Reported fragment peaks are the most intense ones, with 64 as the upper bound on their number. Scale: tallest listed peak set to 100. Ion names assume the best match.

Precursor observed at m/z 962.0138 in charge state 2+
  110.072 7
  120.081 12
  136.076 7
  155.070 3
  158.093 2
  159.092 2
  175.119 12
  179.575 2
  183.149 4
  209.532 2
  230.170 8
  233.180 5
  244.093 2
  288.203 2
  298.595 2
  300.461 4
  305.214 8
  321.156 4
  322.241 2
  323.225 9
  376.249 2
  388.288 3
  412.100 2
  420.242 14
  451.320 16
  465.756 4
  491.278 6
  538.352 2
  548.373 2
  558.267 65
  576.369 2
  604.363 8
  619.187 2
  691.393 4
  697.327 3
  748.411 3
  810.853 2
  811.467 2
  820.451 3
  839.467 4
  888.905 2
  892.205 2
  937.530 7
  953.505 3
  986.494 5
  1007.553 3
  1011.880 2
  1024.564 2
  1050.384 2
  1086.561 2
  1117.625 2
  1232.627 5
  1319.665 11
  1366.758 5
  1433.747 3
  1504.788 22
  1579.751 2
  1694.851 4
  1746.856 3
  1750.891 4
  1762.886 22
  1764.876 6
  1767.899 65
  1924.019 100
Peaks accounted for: 120.081 [F immonium], 136.076 [Y immonium], 158.093 [y1-NH3], 175.119 [y1], 305.214 [whole tag], 321.156 [y2-NH3], 420.242 [b1], 491.278 [b2], 558.267 [y4], 576.369 [a3], 604.363 [b3], 691.393 [b4], 820.451 [b5-H2O], 937.530 [b6], 953.505 [precursor-NH3²⁺], 986.494 [y8], 1024.564 [b7], 1232.627 [y10], 1319.665 [y11]
Hits:
#1 [TMTpro]-DALSFVSLIDGYYR, probability 99%
Molecular formula: C83[13C]7H136N18[15N]2O26
Theoretical neutral mass: 1922.0110 Da
Share of listed intensity explained: 34%
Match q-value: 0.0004
Taxon: Python bivittatus
Observed mass: 1922.013 Da
Residues the ladder does not order: F5-V6, L8-D10, G11-Y13

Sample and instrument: Species: Python bivittatus. Sample details: material: heart ventricle tissue; mixed: pooled feeding timepoints (TMT multiplex). Enzyme used for proteolysis: trypsin. What were the spectra measured on? Q Exactive HF-X. Fragment peaks have been charge-reduced to 1+ wherever their charge could be determined.